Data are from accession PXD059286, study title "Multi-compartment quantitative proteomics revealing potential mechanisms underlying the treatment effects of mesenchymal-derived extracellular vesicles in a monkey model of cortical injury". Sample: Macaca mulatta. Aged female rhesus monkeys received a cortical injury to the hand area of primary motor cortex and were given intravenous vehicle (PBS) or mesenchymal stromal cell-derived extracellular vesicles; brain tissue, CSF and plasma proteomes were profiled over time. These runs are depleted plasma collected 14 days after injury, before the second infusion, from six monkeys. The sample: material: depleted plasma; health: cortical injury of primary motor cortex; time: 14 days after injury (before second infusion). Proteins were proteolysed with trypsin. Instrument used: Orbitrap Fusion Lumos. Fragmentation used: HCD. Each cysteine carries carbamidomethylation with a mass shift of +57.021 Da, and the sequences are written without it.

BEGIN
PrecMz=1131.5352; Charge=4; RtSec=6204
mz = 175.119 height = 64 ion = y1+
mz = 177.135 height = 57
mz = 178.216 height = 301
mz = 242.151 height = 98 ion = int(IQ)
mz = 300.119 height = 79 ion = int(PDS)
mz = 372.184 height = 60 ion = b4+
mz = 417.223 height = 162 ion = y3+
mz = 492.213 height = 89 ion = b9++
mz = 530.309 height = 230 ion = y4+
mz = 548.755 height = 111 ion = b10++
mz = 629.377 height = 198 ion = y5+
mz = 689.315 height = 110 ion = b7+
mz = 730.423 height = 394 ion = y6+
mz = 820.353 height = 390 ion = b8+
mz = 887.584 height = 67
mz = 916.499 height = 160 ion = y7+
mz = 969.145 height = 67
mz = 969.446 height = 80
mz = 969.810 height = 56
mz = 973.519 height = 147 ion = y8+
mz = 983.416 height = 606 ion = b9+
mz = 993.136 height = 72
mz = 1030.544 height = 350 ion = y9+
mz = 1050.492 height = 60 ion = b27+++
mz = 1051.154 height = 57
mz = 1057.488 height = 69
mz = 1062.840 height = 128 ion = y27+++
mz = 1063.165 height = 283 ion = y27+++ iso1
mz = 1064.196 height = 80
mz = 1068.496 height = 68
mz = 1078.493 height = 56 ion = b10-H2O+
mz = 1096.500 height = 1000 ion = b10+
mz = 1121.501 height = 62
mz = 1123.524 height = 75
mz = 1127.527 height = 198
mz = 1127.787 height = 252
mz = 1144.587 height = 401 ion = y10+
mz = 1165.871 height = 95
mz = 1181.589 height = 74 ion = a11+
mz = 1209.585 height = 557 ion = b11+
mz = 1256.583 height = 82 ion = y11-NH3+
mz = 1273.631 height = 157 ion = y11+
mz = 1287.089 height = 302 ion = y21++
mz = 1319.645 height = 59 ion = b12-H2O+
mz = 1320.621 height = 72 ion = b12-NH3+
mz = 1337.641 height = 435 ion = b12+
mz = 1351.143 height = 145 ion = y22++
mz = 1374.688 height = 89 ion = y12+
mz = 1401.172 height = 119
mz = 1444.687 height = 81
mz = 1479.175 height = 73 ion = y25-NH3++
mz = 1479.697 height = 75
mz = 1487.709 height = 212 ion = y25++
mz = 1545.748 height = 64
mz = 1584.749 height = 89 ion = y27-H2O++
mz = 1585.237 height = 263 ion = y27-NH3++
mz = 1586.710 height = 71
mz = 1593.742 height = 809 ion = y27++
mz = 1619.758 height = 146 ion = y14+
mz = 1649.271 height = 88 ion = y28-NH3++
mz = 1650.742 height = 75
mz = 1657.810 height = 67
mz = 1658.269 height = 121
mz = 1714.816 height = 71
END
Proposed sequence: KGGETSEMYLIQPDSSVKPYRVYCDMNTENGGWTVIQNR, probability 0.99
Elemental formula: C194H300N54O65S3; Mass error: +2.8 ppm; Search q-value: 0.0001; Observed mass: 4522.112 Da